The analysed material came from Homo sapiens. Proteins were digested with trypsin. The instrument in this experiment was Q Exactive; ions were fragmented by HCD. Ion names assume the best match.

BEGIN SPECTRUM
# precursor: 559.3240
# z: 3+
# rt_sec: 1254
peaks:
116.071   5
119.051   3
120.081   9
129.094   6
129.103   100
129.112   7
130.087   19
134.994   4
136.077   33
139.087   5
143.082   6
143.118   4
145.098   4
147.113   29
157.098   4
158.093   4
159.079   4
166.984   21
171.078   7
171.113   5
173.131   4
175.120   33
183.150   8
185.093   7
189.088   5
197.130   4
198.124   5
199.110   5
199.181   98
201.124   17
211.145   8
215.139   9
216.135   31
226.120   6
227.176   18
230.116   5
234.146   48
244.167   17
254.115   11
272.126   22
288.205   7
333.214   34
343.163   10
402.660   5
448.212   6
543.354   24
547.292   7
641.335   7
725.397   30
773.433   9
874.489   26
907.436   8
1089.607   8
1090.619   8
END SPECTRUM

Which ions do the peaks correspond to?
  129.103 y1-H2O
  130.087 y1-NH3
  147.113 y1
  159.079 internal AS
  171.078 internal ST-H2O
  171.113 internal TP-CO
  173.131 internal IS-CO
  183.150 internal PI-CO
  189.088 internal ST
  199.110 internal TP
  199.181 a2
  201.124 internal IS
  211.145 internal PI
  215.139 y4-NH3++
  216.135 y2-H2O
  227.176 b2
  234.146 y2
  333.214 y3
  543.354 y5
  725.397 y14++
  874.489 y8
  1089.607 y10
  1090.619 y10 iso1

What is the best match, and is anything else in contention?
IISTTASKTETPIVSK
Confidence: 0.99

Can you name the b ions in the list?
b2.